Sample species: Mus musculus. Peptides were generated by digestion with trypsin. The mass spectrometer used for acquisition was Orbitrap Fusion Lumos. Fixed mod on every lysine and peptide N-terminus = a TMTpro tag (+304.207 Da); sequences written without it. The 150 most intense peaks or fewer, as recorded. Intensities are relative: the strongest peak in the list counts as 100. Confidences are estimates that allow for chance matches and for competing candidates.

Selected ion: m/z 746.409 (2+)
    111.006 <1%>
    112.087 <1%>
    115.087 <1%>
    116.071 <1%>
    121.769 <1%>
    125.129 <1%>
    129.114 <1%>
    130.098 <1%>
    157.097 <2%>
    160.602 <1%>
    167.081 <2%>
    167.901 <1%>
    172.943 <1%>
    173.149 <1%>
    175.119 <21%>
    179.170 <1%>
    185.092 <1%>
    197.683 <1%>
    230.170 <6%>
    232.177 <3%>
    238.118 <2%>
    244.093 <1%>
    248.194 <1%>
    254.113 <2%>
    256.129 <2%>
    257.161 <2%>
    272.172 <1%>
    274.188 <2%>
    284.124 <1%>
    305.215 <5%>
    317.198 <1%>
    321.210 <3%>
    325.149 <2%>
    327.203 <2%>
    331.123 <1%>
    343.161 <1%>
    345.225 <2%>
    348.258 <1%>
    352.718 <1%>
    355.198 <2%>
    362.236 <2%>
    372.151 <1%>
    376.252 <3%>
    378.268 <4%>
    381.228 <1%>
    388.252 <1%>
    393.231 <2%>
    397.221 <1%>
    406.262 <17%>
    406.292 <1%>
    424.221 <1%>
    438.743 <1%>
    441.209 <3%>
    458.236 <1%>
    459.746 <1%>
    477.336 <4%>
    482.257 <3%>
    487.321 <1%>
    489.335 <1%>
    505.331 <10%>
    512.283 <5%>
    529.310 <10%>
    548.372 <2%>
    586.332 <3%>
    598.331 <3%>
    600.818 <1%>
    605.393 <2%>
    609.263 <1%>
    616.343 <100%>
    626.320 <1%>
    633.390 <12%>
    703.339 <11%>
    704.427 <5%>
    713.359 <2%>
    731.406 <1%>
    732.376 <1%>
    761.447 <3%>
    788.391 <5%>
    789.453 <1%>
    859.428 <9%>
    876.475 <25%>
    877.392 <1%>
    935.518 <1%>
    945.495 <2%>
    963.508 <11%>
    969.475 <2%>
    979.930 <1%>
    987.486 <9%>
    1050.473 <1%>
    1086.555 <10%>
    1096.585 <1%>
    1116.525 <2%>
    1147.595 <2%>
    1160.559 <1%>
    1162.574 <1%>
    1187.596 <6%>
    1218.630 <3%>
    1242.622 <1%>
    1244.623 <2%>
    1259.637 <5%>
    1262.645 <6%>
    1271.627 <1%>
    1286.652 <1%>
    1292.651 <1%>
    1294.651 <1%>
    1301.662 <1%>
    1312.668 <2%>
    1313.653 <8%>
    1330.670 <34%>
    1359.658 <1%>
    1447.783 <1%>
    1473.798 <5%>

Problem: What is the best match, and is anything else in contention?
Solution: TVQAGDSPSAVR
Chance of being right: 0.99
Lower-ranked matches: nothing close

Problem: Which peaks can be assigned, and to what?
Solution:
mz,ion
112.087,imm R-NH3
129.114,imm R
157.097,internal SP-CO
167.081,internal SP-H2O
175.119,y1
185.092,internal SP
238.118,internal PSA-H2O
244.093,internal AGD
256.129,internal PSA
257.161,y2-NH3
274.188,y2
305.215,cleaved tag
331.123,internal AGDS
343.161,internal SPSA
345.225,y3
355.198,internal PSAV
372.151,internal QAGD
378.268,a1
406.262,b1
477.336,a2
487.321,b2-H2O
505.331,b2
512.283,y5-NH3
529.310,y5
598.331,y6-H2O
605.393,a3
616.343,y6
633.390,b3
704.427,b4
713.359,y7-H2O
761.447,b5
788.391,y8
859.428,y9
876.475,b6
935.518,a7
945.495,b7-H2O
963.508,b7
969.475,y10-H2O
987.486,y10
1086.555,y11
1147.595,b9
1218.630,b10

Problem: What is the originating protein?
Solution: Cadherin-related family member 5 (Cdhr5, Q8VHF2), residues 747 to 758.

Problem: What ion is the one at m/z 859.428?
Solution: That peak, m/z 859.428, is y9: the last 9 residues (AGDSPSAVR), charge 1+.